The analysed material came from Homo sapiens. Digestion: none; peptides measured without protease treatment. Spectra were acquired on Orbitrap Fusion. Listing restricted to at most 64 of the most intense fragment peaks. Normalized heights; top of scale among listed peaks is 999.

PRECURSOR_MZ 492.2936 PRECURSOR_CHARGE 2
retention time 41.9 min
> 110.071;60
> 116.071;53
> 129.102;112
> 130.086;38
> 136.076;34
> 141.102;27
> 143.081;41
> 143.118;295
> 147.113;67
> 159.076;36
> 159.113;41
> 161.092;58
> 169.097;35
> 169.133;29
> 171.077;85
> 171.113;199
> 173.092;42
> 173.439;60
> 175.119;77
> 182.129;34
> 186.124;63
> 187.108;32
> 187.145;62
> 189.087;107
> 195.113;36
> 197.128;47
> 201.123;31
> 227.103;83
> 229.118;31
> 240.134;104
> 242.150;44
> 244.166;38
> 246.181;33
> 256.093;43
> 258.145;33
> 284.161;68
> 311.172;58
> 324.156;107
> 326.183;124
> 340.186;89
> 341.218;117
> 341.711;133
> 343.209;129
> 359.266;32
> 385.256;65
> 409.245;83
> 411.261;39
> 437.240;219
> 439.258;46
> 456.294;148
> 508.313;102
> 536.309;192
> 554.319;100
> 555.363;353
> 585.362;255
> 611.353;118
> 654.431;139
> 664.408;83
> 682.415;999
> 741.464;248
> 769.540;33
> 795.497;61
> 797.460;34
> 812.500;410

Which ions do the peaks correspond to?
147.113 y1 +K, 246.181 y2 +V, 359.266 y3 +L, 585.362 y5 +PE, 682.415 y6 +P, 341.711 y6++, 795.497 y7 +I, 189.087 b2 +ST, 129.102 y1-H2O, 130.086 y1-NH3, 664.408 y6-H2O, 171.077 b2-H2O, 284.161 b3-H2O, 161.092 a2, 324.156 int(PPE), 340.186 int(PEL), 409.245 int(TIPP), 437.240 int(IPPE), 439.258 int(PELV), 536.309 int(PPELV)

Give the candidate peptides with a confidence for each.
STIPPELVK
P(correct): 99%
Competing matches: none

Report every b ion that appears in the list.
b2.